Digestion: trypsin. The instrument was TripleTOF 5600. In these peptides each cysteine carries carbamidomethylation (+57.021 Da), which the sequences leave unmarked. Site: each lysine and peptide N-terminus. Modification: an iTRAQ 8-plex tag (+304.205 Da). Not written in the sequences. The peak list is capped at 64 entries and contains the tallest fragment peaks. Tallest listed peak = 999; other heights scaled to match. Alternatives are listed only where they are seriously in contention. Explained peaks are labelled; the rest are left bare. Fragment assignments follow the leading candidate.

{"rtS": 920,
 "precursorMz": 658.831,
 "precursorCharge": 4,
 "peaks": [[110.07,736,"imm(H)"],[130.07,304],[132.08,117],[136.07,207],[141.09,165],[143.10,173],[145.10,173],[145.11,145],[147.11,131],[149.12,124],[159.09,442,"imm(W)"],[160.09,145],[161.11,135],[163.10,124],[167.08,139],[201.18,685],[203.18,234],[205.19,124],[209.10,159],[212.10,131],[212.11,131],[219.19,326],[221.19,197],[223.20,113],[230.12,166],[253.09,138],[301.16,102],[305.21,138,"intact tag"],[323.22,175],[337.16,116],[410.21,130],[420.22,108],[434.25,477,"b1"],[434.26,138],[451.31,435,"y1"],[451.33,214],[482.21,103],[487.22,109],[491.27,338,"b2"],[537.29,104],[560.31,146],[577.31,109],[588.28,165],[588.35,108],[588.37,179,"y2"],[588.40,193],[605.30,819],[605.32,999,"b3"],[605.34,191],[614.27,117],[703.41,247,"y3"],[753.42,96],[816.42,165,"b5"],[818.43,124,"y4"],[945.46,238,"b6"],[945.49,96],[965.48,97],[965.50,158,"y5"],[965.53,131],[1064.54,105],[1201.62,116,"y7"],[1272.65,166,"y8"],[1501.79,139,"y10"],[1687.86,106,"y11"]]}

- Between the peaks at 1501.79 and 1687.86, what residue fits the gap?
  The gap equals 186.07 and corresponds to tryptophan (W), which has a residue mass of 186.08.

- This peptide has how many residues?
  17 residues long.

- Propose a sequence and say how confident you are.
  EGNPNEWTQAHVFDDHK (confidence 99%)

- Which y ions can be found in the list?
  y1, y2, y3, y4, y5, y7, y8, y10 and y11.

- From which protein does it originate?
  Uncharacterized protein (Ahy_B01g052265, A0A445ANY5), residues 157 to 173; number of other genes with the same peptide: 1.